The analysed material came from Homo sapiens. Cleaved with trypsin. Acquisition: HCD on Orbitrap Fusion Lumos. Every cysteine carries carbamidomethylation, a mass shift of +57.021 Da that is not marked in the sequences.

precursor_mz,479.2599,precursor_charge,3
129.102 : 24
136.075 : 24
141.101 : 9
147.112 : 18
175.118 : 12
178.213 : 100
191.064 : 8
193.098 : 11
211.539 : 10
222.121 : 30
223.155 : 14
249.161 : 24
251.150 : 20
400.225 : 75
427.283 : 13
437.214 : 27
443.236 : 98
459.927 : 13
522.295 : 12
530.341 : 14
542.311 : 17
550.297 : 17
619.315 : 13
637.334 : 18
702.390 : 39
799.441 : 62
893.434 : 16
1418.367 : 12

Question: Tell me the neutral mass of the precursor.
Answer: 1434.758 Da, from (m/z − 1.00728) × 3.

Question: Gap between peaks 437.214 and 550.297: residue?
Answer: Spacing 113.083 -> leucine or isoleucine (L/I), residue mass 113.084.

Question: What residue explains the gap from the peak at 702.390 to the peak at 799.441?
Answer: The interval measures 97.051 and matches proline (P), residue mass 97.053.

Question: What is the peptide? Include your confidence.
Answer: HIADLSPGDK[GG]LR, probability 99%

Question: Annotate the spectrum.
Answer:
  175.118 y1
  223.155 a2
  251.150 b2
  400.225 y6++
  437.214 b4
  530.341 y3
  550.297 b5
  619.315 b6-H2O
  637.334 b6
  702.390 y5
  799.441 y6

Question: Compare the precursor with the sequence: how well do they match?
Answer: The expected m/z is 479.2599, making the error 0.0 ppm.

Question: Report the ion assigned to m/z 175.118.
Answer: The peak at m/z 175.118 belongs to y1, i.e. the last residue (R), charge 1+.

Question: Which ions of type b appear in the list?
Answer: b2, b4, b5 and b6.

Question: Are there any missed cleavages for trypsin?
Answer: None were missed.